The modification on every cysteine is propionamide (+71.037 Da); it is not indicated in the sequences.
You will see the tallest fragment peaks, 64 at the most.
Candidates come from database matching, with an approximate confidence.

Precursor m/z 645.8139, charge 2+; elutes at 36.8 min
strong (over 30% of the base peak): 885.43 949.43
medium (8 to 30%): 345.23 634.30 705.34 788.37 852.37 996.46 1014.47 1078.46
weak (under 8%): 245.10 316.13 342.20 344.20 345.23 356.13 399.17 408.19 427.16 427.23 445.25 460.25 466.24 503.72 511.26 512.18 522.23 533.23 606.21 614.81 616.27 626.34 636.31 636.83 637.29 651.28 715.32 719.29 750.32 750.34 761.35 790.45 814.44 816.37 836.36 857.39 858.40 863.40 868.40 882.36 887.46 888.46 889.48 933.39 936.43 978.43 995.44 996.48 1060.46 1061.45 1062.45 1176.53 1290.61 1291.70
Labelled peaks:
345.23  y3 +GLR
460.25  y4 +D
634.30  y5 +C
705.34  y6 +A
852.37  y7 +M[Oxidation]
949.43  y8 +P
1078.46  y9 +E
342.20  b3 +VIE
788.37  y7-CH4SO
885.43  y8-CH4SO
1014.47  y9-CH4SO
1060.46  y9-H2O
1061.45  y9-NH3
1290.61  p
245.10  internal PM[Oxidation]
1062.45  y9-NH3 iso1
Sequence: VIEPM[Oxidation]ACDGLR
How sure: 99%
Competing matches: none
Mods: oxidation on M5; Precursor mass error: +1.9 ppm; Cleavages seen: 7 of 10; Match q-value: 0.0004; Precursor neutral mass: 1289.613 Da
Further peaks fit a co-eluting peptide: LPTDLTACDNR (2+), giving y6 750.32, y7 863.40, y8 978.43, y10 1176.53

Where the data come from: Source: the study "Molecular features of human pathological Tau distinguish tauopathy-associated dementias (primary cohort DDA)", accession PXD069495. Organism(s): Homo sapiens. The sample: material: cerebral cortex; clinical group: Alzheimer disease; extract: sarkosyl-insoluble fraction. Protease for the digest: trypsin. Instrument = timsTOF Pro.